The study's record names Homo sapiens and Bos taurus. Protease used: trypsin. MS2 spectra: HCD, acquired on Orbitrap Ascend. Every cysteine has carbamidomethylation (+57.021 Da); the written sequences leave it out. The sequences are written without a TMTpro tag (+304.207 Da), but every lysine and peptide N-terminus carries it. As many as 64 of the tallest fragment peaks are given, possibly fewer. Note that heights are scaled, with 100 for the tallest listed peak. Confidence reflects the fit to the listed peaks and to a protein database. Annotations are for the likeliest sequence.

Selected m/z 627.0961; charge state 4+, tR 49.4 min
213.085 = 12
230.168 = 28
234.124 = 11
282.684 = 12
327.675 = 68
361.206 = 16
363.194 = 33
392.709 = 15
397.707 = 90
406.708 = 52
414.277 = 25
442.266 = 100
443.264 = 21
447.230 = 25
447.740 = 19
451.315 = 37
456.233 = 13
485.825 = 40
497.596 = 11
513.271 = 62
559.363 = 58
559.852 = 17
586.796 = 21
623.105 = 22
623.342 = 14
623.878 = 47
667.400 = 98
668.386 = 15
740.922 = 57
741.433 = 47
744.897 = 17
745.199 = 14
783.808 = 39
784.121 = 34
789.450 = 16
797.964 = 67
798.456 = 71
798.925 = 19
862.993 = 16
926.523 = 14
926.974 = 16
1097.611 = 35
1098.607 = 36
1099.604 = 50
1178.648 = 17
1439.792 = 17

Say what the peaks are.
451.315 y1 +K; 485.825 y3²⁺ +SK; 559.363 y4²⁺ +F; 623.878 y5²⁺ +E; 667.400 y6²⁺ +S; 740.922 y7²⁺ +F; 797.964 y8²⁺ +N; 926.523 y11²⁺ +ASV; 442.266 b1 +H; 327.675 b3²⁺ +PD; 363.194 b4²⁺ +A; 406.708 b5²⁺ +S; 513.271 b7²⁺ +VN; 586.796 b8²⁺ +F; 789.450 y8-NH3²⁺; 397.707 b5-H2O²⁺; 414.277 a1; 213.085 internal PD

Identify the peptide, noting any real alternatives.
- HPDASVNFSEFSKK | 99%